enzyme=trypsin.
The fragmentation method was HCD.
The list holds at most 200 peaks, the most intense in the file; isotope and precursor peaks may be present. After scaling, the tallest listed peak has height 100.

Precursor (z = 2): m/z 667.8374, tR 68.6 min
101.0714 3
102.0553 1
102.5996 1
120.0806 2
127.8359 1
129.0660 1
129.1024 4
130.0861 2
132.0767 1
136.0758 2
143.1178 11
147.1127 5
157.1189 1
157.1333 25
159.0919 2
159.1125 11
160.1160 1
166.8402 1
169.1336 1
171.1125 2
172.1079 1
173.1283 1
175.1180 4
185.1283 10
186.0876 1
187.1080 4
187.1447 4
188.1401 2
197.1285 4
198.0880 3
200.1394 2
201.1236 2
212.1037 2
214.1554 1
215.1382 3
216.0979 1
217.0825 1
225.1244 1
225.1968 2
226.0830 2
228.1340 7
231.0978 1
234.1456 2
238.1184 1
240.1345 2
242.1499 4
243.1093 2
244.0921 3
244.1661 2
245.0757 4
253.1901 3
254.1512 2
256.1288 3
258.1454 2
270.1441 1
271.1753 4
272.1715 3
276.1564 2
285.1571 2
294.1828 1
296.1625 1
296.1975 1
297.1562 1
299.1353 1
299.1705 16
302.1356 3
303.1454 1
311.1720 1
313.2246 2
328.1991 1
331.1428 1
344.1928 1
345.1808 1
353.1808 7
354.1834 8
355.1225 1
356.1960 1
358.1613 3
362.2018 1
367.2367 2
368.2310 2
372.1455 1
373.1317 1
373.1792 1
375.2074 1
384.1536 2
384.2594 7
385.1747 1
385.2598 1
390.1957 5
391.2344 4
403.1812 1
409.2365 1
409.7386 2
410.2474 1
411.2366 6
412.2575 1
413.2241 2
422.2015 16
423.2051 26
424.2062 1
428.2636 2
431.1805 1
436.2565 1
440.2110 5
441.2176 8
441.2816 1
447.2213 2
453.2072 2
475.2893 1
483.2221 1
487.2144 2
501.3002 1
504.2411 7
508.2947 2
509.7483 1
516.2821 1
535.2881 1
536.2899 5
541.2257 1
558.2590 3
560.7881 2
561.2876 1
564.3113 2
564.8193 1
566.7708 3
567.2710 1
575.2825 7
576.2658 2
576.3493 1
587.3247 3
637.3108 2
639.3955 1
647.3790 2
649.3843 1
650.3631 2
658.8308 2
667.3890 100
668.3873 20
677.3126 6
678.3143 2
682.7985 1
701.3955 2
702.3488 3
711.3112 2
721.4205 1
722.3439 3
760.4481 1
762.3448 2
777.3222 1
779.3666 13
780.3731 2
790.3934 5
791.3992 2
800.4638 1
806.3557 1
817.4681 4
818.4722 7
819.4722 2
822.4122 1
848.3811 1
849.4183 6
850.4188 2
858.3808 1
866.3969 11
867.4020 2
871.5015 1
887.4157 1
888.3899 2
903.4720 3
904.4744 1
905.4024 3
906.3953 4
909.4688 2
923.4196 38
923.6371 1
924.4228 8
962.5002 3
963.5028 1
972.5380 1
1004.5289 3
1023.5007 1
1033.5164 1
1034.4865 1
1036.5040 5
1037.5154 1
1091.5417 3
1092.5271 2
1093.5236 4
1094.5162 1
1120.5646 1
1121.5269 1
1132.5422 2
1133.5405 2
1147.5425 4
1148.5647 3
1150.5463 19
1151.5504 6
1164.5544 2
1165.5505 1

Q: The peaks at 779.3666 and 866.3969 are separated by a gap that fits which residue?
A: It works out to 87.0303, which fits serine (S) (residue mass 87.0320).

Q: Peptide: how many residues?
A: It contains 14 residues.

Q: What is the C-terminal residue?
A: K (lysine).

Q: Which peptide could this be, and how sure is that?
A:
1. ALGGLGSGFANNEK, 99%

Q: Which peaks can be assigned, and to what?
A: {"147.1127": "y1", "276.1564": "y2", "390.1957": "y3", "504.2411": "y4", "575.2825": "y5", "722.3439": "y6", "779.3666": "y7", "866.3969": "y8", "923.4196": "y9", "1036.5040": "y10", "1093.5236": "y11", "1150.5463": "y12", "185.1283": "b2", "242.1499": "b3", "299.1705": "b4", "412.2575": "b5", "129.1024": "y1-H2O", "130.0861": "y1-NH3", "258.1454": "y2-H2O", "487.2144": "y4-NH3", "762.3448": "y7-NH3", "848.3811": "y8-H2O", "905.4024": "y9-H2O", "906.3953": "y9-NH3", "453.2072": "y9-H2O++", "509.7483": "y10-H2O++", "1132.5422": "y12-H2O", "566.7708": "y12-H2O++", "157.1333": "a2", "214.1554": "a3", "271.1753": "a4", "384.2594": "a5", "658.8308": "p-H2O++", "143.1178": "int(LG-CO)", "171.1125": "int(LG)", "186.0876": "int(AN)", "216.0979": "int(NE-CO)", "226.0830": "int(NE-H2O)", "228.1340": "int(LGG)", "244.0921": "int(NE)", "285.1571": "int(GGLG)", "102.0553": "immonium E", "120.0806": "immonium F", "385.2598": "a5 isotope", "567.2710": "y12-H2O++ isotope", "780.3731": "y7 isotope", "867.4020": "y8 isotope", "924.4228": "y9 isotope", "1037.5154": "y10 isotope", "1133.5405": "y12-H2O isotope", "1151.5504": "y12 isotope"}